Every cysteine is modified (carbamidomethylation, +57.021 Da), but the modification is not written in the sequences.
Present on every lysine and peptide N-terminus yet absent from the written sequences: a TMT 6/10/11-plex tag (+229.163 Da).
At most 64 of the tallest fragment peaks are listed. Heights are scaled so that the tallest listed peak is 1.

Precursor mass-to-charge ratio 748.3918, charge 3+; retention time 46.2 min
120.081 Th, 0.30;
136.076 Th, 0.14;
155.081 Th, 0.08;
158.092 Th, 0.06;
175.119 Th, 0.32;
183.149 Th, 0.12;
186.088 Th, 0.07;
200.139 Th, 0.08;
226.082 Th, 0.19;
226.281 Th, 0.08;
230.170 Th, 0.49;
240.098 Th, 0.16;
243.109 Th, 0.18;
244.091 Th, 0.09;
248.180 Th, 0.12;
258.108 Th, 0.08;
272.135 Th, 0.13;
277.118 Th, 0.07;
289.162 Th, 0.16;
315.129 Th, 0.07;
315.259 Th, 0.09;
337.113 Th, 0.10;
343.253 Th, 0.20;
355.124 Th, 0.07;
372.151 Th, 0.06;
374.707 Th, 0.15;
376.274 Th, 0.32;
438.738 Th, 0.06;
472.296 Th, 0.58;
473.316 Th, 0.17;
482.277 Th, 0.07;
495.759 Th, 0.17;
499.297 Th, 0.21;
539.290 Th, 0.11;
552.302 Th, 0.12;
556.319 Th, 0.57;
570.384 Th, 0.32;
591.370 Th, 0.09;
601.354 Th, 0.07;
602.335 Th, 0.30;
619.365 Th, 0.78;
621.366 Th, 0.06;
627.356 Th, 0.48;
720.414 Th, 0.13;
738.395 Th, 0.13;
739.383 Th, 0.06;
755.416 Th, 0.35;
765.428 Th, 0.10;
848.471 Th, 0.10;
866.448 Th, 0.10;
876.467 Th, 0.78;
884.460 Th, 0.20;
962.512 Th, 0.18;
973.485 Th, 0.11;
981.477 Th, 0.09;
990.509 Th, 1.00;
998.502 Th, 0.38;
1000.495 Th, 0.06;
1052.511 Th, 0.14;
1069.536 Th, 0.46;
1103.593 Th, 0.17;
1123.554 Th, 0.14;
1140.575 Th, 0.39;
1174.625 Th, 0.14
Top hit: IEFEQNLAANEQAGPINR [high, 99%]
Molecular formula: C94[13C]4H156N27[15N]O32; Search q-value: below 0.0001; Taxon: Homo sapiens; Observed mass: 2242.154 Da
Annotated peaks: 120.08 (F immonium) | 155.08 (int. GP) | 158.09 (y1-NH3) | 175.12 (y1) | 186.09 (int. AN) | 226.08 (int. NE-H2O) | 230.17 (intact tag) | 240.10 (int. EQ-H2O) | 243.11 (int. QN) | 244.09 (int. NE) | 258.11 (int. EQ) | 272.14 (y2-NH3) | 277.12 (int. EF) | 289.16 (y2) | 315.13 (int. ANE) | 315.26 (a1) | 343.25 (b1) | 372.15 (int. EQN) | 472.30 (b2) | 499.30 (y4) | 539.29 (y5-NH3) | 556.32 (y5) | 591.37 (a3) | 601.35 (b3-H2O) | 619.37 (b3) | 627.36 (y6) | 738.40 (y7-NH3) | 739.38 (y14-H2O++) | 755.42 (y7) | 848.47 (a5) | 866.45 (y8-H2O) | 876.47 (b5) | 884.46 (y8) | 962.51 (a6) | 973.49 (b6-NH3) | 981.48 (y9-NH3) | 990.51 (b6) | 998.50 (y9) | 1052.51 (y10-NH3) | 1069.54 (y10) | 1103.59 (b7) | 1123.55 (y11-NH3) | 1140.58 (y11) | 1174.63 (b8)

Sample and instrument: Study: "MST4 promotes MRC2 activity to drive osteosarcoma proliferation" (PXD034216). Source species: Homo sapiens. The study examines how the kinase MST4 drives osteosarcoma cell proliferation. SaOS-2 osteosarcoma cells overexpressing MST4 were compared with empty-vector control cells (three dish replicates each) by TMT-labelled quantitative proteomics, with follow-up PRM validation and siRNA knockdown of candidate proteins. Conditions of this sample: strain: SaOS-2; material: osteosarcoma cells; tmt mix: MST4 overexpression and empty vector control, three replicates each. Proteolysis: trypsin. These are HCD spectra acquired on Orbitrap Fusion.